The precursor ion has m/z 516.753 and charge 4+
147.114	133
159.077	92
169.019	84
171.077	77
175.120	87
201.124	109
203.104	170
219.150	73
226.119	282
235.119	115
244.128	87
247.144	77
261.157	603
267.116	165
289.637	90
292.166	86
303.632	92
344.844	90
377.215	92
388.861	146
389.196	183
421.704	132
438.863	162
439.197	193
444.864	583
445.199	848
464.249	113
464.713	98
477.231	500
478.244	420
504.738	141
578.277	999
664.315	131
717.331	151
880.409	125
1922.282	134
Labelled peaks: 147.114 is y1 +K, 261.157 is y2 +N, 477.231 is y4 +SE, 578.277 is y5 +T, 292.166 is b2 +YK, 421.704 is b7^2, 478.244 is b8^2 +L, 244.128 is y2-17
Sequence: YKPHGVC[+57.0215]LMTGEITSENK - probable
Mods: carbamidomethylation on C7
Elemental formula: C88H142N24O29S2
Theoretical neutral mass: 2062.9816 Da
Source protein: Putative transition state regulator Abh (abh, P39758)
Taxon: Bacillus subtilis
Measured neutral mass: 2062.983 Da
Stretches of unproven order: Y1-K2, P3-C7, M9-I13, S15-E16

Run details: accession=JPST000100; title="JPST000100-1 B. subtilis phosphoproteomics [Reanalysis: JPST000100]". Organism: Bacillus subtilis. Conditions of this sample: extract: phosphopeptide enrichment. Protease: trypsin. The experiment used TripleTOF 5600 as its mass spectrometer.